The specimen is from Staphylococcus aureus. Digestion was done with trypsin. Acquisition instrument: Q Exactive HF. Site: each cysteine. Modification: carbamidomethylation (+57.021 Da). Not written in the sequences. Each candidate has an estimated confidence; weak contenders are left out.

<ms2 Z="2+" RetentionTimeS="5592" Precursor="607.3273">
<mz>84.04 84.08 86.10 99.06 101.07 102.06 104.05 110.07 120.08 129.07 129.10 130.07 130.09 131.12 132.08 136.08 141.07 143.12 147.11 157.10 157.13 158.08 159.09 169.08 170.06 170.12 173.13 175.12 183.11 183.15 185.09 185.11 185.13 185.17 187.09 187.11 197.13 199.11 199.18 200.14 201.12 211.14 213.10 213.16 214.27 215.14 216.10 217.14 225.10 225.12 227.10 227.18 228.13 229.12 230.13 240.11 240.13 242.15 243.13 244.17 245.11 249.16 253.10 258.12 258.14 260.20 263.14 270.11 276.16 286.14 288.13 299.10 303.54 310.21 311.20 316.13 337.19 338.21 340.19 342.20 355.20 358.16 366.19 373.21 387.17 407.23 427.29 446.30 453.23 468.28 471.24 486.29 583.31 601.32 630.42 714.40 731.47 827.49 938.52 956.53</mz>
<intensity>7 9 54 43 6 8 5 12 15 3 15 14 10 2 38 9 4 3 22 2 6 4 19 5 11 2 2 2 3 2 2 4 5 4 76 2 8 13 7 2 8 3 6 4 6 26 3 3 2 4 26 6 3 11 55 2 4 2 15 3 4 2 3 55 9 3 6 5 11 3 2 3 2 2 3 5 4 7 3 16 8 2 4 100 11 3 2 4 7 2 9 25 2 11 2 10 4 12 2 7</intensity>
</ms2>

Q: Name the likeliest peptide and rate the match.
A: AWELLDLPEK - almost certain, 99%

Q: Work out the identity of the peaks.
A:
373.21,y3
258.12,b2
230.13,a2
86.10,immonium L/I
215.14,int EL-CO
227.10,int PE
486.29,y4
147.11,y1
159.09,immonium W
342.20,int LLD
243.13,int EL
129.10,y1-H2O
199.11,int PE-CO
827.49,y7
276.16,y2
601.32,y5
229.12,int LD
387.17,b3
714.40,y6
130.09,y1-NH3
471.24,int ELLD
258.14,y2-H2O
84.08,immonium K-NH3
355.20,y3-H2O
102.06,immonium E
201.12,int LD-CO
84.04,immonium E-H2O
956.53,y8
199.18,int LL-CO
227.18,int LL
316.13,int WE
225.12,int EL-H2O
340.19,int LPE
211.14,int LP
938.52,y8-H2O
183.15,int LP-CO
288.13,int WE-CO
468.28,y4-H2O
240.11,b2-H2O
583.31,y5-H2O

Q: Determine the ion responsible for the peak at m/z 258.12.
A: The ion b2 gives the peak at m/z 258.12; it corresponds to the first 2 residues (AW), charge 1+.

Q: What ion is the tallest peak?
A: What appears at m/z 373.21 is y3, namely the last 3 residues (PEK), charge 1+.

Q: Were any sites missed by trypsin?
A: Count: 0.